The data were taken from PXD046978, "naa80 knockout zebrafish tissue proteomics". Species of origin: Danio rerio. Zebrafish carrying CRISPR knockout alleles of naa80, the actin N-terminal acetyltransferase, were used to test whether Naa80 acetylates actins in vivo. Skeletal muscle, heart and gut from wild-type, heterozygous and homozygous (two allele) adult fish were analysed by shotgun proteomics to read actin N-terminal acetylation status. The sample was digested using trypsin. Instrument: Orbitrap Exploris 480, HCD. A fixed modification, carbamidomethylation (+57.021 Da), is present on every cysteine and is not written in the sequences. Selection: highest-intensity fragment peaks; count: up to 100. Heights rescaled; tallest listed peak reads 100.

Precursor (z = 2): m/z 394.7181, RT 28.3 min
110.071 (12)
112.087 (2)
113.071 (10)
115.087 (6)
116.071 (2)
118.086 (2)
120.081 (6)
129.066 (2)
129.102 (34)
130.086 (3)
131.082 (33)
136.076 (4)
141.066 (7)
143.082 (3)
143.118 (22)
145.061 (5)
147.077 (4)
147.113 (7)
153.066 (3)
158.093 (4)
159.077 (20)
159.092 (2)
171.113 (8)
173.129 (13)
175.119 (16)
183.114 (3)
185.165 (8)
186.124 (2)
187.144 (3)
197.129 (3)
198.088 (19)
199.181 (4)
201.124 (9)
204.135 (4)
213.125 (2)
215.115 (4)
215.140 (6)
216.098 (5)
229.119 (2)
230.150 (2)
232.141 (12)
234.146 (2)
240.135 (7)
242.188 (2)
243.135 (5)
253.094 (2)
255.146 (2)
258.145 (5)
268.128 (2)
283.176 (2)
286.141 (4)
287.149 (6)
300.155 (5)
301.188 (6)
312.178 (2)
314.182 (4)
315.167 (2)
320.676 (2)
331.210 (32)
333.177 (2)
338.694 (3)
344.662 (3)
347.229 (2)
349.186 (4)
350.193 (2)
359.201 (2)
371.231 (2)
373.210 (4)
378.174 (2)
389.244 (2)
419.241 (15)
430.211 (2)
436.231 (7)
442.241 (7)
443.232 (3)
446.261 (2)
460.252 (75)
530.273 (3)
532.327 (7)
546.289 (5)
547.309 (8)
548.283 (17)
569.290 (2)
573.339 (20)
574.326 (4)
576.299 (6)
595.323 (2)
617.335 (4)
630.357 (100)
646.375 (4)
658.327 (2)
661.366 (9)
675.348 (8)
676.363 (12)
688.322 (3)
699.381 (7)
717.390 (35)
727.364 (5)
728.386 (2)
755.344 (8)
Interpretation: ASGLEVGR
Confidence: 99%
Formula: C32H57N11O12
Mass error: +3.6 ppm
Share of listed intensity explained: 59%
Cleavages seen: 7 of 7
Residues the ladder does not order: none
Peak identities: Imm-R-NH3 = 112.087 | a2 = 131.082 | b2-H2O = 141.066 | int(GL-CO) = 143.118 | int(SG) = 145.061 | y1-NH3 = 158.093 | b2 = 159.077 | int(GL) = 171.113 | y1 = 175.119 | b3-H2O = 198.088 | int(EV-CO) = 201.124 | y2-NH3 = 215.115 | int(LE-CO) = 215.140 | b3 = 216.098 | int(EV) = 229.119 | y2 = 232.141 | int(SGL-H2O) = 240.135 | int(LE) = 243.135 | int(SGL) = 258.145 | int(EVG-H2O) = 268.128 | int(EVG) = 286.141 | int(GLE) = 300.155 | y3-NH3 = 314.182 | y3 = 331.210 | y7-H2O++ = 350.193 | y7++ = 359.201 | y4-H2O = 442.241 | y4 = 460.252 | y5 = 573.339 | y6 = 630.357 | y7-H2O = 699.381 | y7 = 717.390